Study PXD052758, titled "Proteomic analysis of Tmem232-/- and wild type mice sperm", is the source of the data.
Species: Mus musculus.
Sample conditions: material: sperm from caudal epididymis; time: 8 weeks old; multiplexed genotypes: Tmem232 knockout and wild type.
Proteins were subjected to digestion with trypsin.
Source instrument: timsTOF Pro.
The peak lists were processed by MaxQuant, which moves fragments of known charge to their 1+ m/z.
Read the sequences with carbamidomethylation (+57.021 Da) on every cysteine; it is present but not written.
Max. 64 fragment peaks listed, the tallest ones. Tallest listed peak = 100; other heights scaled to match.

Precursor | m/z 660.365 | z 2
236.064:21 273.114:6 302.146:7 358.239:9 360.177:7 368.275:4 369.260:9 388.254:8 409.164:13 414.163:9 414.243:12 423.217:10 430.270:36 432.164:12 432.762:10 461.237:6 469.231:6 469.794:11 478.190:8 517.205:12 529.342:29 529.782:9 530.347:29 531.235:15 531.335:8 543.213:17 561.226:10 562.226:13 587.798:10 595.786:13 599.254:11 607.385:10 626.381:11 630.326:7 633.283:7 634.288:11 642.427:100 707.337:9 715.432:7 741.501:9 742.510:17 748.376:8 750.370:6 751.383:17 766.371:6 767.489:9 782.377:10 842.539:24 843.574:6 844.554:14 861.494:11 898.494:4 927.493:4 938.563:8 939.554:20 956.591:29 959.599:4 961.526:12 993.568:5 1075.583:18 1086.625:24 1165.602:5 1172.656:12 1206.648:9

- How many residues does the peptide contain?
  Length: 12 residues.

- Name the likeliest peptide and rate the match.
  FSENTVIVGVVR
How sure: confident

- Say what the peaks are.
  430.27: y4 | 529.34: y5 | 642.43: y6 | 741.50: y7 | 842.54: y8 | 956.59: y9 | 1172.66: y11 | 478.19: b4 | 938.56: y9-H2O | 939.55: y9-NH3 | 469.79: y9-H2O²⁺ | 561.23: b5-H2O

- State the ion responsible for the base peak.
  It is y6 at m/z 642.427: the last 6 residues (IVGVVR), charge 1+.

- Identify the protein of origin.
  High affinity cAMP-specific and IBMX-insensitive 3',5'-cyclic phosphodiesterase 8A (Pde8a, O88502), residues 148 to 159.